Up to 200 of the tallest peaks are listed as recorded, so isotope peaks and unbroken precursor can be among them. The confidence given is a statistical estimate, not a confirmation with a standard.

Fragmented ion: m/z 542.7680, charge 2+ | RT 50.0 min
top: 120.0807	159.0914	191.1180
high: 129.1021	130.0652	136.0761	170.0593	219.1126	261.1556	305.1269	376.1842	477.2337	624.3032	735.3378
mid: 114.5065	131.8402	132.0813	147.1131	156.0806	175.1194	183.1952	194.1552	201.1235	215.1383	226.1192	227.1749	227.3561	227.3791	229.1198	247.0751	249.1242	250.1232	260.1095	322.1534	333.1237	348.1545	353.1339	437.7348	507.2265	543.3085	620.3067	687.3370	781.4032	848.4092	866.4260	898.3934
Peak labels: 147.11 y1 +K | 261.16 y2 +N | 376.18 y3 +D | 477.23 y4 +T | 624.30 y5 +F | 866.43 y7 +EI | 219.11 b2 +AF | 348.15 b3 +E | 129.10 y1-H2O | 848.41 y7-H2O | 191.12 a2 | 249.12 int(FT) | 120.08 immonium F
ID: AFEIFTDNK [firm, 99%]
Mods: none
Chemical formula: C50H73N11O16
Precursor error: -2.1 ppm
Explained intensity: 46%
Bond coverage: 7 of 8
Taxon: Homo sapiens

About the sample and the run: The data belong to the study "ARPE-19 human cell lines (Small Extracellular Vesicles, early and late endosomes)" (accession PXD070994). The origin of the sample is Homo sapiens. The protease here was trypsin. Source instrument: Q Exactive HF.